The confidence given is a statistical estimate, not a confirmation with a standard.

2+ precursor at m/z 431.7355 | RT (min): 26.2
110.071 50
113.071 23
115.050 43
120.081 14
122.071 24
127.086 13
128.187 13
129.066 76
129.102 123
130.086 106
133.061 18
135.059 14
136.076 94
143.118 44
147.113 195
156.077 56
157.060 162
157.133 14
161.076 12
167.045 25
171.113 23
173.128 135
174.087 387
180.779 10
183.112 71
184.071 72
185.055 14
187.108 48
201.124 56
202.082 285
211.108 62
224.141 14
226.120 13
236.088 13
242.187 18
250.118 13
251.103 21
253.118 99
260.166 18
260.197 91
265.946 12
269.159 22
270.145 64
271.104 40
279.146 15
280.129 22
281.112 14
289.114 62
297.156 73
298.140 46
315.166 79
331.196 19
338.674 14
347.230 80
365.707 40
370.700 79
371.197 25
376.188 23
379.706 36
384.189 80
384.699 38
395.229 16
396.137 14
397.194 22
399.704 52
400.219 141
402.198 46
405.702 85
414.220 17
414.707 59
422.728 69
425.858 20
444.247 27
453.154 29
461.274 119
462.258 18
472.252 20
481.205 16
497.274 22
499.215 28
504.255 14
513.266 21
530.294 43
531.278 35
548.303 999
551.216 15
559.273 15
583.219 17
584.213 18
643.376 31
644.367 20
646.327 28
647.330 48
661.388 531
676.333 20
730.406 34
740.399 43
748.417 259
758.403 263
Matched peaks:
147.113: y1
260.197: y2
347.230: y3
461.274: y4
548.303: y5
661.388: y6
331.196: y6++
748.417: y7
202.082: b2
315.166: b3
402.198: b4
129.102: y1-H2O
130.086: y1-NH3
242.187: y2-H2O
444.247: y4-NH3
530.294: y5-H2O
531.278: y5-NH3
643.376: y6-H2O
644.367: y6-NH3
730.406: y7-H2O
365.707: y7-H2O++
184.071: b2-H2O
185.055: b2-NH3
297.156: b3-H2O
298.140: b3-NH3
384.189: b4-H2O
499.215: b5-NH3
174.087: a2
422.728: precursor-H2O++
173.128: int(SL-CO)
183.112: int(SL-H2O)
201.124: int(SL)
271.104: int(SNS-H2O)
289.114: int(SNS)
Sequences that fit:
- NSLSNSLK | secure
PTMs: none
Calculated monoisotopic mass: 861.4556 Da
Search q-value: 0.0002
Measured neutral mass: 861.456 Da
Stretches of unproven order: none

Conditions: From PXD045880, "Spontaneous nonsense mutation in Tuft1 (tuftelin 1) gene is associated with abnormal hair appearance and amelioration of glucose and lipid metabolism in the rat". Sample origin: Rattus norvegicus. Experimental condition: strain: BXH6 recombinant inbred; material: liver; genotype: wild type. The protein sample was treated with trypsin for digestion. The spectra come from Orbitrap Exploris 480, and fragmentation was by HCD.